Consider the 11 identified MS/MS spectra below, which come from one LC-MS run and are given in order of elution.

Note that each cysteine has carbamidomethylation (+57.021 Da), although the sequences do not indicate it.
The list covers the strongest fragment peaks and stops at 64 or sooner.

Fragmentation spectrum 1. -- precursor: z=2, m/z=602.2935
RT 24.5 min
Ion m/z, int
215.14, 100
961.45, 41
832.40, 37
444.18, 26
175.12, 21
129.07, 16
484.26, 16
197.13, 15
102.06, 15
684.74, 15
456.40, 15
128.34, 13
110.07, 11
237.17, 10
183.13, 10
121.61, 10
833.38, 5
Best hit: EIENSFHTAR
Probability correct: 0.90
Molecular formula: C51H78N16O18
Bond coverage: 4 of 9
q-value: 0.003
Peak assignments: a1 (102.06), imm. H (110.07), y1 (175.12), a2 (215.14), y4 (484.26), y7 (832.40), y8 (961.45)

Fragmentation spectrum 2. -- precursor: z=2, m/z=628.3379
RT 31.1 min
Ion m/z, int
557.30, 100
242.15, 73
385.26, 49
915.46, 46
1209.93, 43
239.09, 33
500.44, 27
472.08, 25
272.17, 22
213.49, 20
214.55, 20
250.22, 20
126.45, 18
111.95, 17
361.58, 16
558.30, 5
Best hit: AGLVDKDGDIPR
Probability correct: 0.90
Molecular formula: C53H90N16O19
Bond coverage: 5 of 11
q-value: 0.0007
Peak assignments: b3 (242.15), y2 (272.17), y3 (385.26), y5 (557.30), y8 (915.46)

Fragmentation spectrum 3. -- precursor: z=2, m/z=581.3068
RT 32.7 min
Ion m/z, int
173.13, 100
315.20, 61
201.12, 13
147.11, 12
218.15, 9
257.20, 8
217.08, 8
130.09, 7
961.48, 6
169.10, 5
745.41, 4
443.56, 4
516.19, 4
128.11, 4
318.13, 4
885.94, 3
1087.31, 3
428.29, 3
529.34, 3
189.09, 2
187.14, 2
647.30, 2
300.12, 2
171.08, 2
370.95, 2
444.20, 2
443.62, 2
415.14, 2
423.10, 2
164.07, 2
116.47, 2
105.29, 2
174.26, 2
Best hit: SLTDSETLPAK
Probability correct: 0.99
Molecular formula: C49H84N12O20
Bond coverage: 7 of 10
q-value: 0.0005
Peak assignments: y1-NH3 (130.09), y1 (147.11), internal PA (169.10), a2 (173.13), internal TD-CO (189.09), b2 (201.12), internal TD (217.08), y2 (218.15), internal SET-H2O (300.12), y3 (315.20), internal SET (318.13), y4 (428.29), y5 (529.34), y7 (745.41), y9 (961.48)

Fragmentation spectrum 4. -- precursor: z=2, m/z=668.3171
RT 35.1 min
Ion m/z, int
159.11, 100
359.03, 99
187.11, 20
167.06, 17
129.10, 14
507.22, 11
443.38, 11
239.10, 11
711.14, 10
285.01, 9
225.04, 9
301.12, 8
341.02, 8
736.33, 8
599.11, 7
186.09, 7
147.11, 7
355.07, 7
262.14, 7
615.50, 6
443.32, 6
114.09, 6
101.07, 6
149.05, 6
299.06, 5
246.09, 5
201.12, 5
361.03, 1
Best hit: SVGQDLTQNMDK
Probability correct: 0.90
Molecular formula: C53H90N16O22S
Bond coverage: 5 of 11
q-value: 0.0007
Peak assignments: imm. Q (101.07), y1-H2O (129.10), y1 (147.11), a2 (159.11), b2 (187.11), y2 (262.14), internal GQD (301.12), y4 (507.22), y6 (736.33)

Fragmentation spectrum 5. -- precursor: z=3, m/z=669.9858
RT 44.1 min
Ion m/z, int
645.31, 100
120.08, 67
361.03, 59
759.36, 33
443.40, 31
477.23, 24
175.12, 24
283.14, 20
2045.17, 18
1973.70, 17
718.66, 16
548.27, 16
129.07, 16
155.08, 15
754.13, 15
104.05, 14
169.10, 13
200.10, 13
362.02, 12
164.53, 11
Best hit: AGAFGVDKDGTMVNPANGMR
Probability correct: 0.90
Molecular formula: C83H134N26O28S2
Bond coverage: 7 of 19
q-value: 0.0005
Peak assignments: imm. M (104.05), imm. F (120.08), b2 (129.07), internal PA (169.10), y1 (175.12), b3 (200.10), internal NPA (283.14), y4 (477.23), y5 (548.27), y6 (645.31), y7 (759.36)

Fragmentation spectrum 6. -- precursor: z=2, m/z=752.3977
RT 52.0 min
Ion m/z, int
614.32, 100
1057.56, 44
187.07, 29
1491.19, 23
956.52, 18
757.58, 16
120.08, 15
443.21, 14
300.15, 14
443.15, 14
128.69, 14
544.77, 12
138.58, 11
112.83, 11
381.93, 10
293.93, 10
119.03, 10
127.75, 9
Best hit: GELFTTQIPVENR
Probability correct: 0.90
Molecular formula: C66H106N18O22
Bond coverage: 5 of 12
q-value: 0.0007
Peak assignments: imm. F (120.08), b2 (187.07), b3 (300.15), y5 (614.32), y8 (956.52), y9 (1057.56)

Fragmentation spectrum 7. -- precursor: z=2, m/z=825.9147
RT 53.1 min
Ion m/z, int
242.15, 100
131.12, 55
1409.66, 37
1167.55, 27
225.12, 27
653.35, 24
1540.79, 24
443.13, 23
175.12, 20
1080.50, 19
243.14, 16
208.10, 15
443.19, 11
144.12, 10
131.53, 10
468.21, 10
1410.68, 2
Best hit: LQLESGTGPDLMYAR
Probability correct: 0.90
Molecular formula: C71H115N19O24S
Bond coverage: 5 of 14
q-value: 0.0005
Peak assignments: y1 (175.12), b2-NH3 (225.12), b2 (242.15), internal LE (243.14), y5 (653.35), y10 (1080.50), y11 (1167.55), y13 (1409.66)

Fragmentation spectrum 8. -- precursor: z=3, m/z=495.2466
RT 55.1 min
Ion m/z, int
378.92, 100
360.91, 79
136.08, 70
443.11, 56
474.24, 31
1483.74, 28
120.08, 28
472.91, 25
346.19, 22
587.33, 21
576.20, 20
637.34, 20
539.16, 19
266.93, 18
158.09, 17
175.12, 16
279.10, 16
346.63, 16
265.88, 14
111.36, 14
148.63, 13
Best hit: VDYFGVTDLQGNR
Probability correct: 0.90
Molecular formula: C65H98N18O22
Bond coverage: 4 of 12
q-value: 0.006
Peak assignments: imm. F (120.08), imm. Y (136.08), y1-NH3 (158.09), y1 (175.12), y3 (346.19), y4 (474.24), y5 (587.33)

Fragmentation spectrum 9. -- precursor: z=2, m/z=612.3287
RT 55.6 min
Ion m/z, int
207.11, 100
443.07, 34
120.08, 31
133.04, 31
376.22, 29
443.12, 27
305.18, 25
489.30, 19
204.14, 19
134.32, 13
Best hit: SFCNLLLATGK
Probability correct: 0.90
Molecular formula: C54H90N14O16S
Bond coverage: 4 of 10
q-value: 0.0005
Peak assignments: imm. F (120.08), imm. C(cam) (133.04), y2 (204.14), a2 (207.11), y3 (305.18), y4 (376.22), y5 (489.30)

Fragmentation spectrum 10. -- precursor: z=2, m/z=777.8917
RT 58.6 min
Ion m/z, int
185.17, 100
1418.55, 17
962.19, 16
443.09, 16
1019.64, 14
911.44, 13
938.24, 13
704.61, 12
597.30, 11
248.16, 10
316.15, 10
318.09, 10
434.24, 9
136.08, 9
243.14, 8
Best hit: LVSDDITDVYWTK
Probability correct: 0.90
Molecular formula: C71H107N15O24
Bond coverage: 3 of 12
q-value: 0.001
Peak assignments: imm. Y (136.08), a2 (185.17), y2 (248.16), internal TDV (316.15), internal SDD (318.09), y3 (434.24), y4 (597.30)

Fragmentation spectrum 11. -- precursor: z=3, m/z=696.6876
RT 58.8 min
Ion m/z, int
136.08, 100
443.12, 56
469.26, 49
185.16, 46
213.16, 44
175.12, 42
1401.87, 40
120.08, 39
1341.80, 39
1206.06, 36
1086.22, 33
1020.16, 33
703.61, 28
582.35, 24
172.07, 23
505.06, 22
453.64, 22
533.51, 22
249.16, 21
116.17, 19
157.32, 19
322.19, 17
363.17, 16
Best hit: VLYAQTEATEGNQTLFFR
Probability correct: 0.90
Molecular formula: C94H142N24O30
Bond coverage: 5 of 17
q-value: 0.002
Peak assignments: imm. F (120.08), imm. Y (136.08), internal GN (172.07), y1 (175.12), a2 (185.16), b2 (213.16), y2 (322.19), internal YAQ (363.17), y3 (469.26), y4 (582.35)

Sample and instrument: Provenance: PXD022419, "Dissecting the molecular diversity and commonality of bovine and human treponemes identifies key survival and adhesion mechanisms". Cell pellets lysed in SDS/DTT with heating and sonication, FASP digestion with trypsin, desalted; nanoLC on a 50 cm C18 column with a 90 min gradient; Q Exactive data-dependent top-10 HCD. The sample: material: cell pellet. Proteolysis was carried out with trypsin. These spectra were measured on Q Exactive.